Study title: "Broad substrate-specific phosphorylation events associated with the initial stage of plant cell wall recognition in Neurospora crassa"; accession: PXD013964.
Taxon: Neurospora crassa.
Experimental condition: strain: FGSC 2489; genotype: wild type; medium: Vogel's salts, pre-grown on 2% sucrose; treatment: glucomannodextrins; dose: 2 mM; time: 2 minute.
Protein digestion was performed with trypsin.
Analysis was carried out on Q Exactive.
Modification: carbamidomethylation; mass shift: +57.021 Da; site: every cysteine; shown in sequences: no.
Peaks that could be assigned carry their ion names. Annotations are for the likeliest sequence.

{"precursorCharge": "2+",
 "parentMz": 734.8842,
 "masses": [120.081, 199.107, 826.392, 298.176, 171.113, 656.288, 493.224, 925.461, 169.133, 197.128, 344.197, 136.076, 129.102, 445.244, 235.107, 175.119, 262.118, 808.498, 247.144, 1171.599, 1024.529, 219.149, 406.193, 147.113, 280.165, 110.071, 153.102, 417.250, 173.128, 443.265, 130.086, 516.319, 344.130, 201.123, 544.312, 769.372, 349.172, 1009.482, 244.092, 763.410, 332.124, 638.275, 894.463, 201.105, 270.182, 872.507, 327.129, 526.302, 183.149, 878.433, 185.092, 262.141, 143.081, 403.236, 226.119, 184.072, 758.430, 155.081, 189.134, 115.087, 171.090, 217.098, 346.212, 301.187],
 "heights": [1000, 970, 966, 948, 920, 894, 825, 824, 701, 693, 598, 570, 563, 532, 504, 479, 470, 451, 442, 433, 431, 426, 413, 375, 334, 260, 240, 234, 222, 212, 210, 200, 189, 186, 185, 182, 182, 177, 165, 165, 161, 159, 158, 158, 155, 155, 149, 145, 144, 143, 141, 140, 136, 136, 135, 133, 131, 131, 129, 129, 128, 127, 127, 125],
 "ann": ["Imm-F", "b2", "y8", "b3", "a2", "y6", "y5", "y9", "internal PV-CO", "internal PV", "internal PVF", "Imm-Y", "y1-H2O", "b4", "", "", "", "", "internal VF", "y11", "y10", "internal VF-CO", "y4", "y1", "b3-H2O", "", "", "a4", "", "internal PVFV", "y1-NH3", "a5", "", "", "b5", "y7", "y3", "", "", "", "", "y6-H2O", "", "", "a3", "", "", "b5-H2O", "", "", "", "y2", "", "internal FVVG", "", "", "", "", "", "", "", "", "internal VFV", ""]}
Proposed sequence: TPVFVVGIYSGSDK [firm]
Chemical formula: C68H105N15O21; Precursor error: -4.8 ppm; Cleavages seen: 12 of 13; Observed mass: 1467.754 Da; Stretches of unproven order: T1-P2